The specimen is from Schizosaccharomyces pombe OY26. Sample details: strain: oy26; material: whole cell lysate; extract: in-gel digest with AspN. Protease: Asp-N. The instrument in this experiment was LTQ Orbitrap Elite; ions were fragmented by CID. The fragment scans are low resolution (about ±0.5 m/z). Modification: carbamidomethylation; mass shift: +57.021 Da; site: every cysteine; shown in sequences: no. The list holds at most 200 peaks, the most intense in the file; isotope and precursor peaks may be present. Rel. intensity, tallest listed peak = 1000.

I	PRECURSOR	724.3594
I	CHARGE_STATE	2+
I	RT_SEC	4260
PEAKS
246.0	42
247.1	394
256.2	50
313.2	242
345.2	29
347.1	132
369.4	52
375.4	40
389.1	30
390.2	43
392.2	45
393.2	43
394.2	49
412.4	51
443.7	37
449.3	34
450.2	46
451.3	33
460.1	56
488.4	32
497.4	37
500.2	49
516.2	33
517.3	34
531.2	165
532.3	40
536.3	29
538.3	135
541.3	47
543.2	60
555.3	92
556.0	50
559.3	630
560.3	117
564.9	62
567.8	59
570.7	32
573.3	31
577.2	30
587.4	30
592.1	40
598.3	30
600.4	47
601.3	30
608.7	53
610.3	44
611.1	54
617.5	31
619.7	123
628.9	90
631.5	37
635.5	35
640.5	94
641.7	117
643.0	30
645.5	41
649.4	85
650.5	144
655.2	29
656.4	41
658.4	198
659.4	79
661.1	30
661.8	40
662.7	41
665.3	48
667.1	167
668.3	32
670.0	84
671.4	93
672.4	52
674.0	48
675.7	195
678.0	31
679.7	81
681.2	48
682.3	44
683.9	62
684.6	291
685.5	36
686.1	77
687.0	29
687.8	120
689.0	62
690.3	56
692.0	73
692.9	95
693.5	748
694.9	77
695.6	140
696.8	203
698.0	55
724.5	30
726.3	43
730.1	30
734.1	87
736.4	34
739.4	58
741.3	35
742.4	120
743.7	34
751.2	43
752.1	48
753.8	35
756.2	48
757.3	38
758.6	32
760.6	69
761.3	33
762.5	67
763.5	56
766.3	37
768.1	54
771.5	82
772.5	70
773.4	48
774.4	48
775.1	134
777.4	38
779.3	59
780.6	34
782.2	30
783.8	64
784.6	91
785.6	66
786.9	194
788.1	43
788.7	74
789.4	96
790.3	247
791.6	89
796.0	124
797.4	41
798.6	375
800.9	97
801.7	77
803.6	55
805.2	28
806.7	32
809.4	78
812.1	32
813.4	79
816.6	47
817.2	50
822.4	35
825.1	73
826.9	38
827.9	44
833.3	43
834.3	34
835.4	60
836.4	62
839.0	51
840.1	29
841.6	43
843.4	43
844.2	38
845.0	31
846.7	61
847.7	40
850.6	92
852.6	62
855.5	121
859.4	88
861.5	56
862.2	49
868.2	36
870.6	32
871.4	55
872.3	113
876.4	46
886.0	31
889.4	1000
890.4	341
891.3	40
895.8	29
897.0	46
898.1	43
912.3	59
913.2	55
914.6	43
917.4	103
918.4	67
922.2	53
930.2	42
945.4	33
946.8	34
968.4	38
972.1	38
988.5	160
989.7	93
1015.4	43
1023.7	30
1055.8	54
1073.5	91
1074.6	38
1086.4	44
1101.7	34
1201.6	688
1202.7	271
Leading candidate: DACIAKMVPSKPM 99%
PTMs: only the fixed ones
Chemical formula: C61H106N16O18S3
Precursor mass error: +0.6 ppm
Explained intensity: 31%
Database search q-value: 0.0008
Cleavage: one end was not made by the enzyme
Order taken from the database: A2-C3, P9-S10, P12-M13
Interpreted peaks: 247.1 = y_2, 347.1 = b_3, 460.1 = b_4, 531.2 = b_5, 532.3 = b_5 isotope, 559.3 = y_5, 560.3 = y_5 isotope, 658.4 = y_6, 667.1 = y_12(2+), 789.4 = y_7, 790.3 = b_7, 871.4 = b_8-H2O, 872.3 = b_8-NH3, 889.4 = b_8, 890.4 = b_8 isotope, 917.4 = y_8, 918.4 = y_8 isotope, 968.4 = b_9-H2O, 988.5 = y_9, 1073.5 = b_10, 1074.6 = b_10 isotope, 1201.6 = b_11, 1202.7 = b_11 isotope